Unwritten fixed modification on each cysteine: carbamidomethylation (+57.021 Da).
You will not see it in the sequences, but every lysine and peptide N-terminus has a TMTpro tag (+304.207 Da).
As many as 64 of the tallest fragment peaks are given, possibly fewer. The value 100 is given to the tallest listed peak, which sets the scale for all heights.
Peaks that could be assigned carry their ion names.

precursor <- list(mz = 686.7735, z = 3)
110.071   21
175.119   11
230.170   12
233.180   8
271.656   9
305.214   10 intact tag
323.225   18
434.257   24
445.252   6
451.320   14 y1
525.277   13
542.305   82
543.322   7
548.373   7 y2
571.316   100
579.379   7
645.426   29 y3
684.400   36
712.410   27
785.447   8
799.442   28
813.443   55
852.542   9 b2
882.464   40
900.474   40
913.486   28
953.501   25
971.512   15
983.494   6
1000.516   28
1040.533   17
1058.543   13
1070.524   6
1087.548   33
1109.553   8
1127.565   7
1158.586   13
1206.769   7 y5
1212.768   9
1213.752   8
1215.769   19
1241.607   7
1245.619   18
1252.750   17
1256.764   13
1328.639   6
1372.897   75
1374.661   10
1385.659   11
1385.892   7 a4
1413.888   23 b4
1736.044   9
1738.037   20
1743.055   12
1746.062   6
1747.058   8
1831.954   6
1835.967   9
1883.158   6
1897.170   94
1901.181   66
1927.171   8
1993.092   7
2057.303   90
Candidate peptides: {"KDKEPPK": "90%"}
PTMs: only the fixed ones; Monoisotopic mass: 2057.2991 Da; Precursor mass error: -0.2 ppm; Matched intensity: 8%; Cleavages seen: 4 of 6

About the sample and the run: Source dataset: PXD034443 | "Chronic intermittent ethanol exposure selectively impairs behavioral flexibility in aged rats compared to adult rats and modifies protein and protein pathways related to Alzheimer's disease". Organism(s): Rattus norvegicus. Sample details: material: hippocampus; time: aged (70 weeks old at start); tmt mix: ethanol gavage and water gavage rats; fraction: 13. The protease used was trypsin. Instrument used: Q Exactive HF.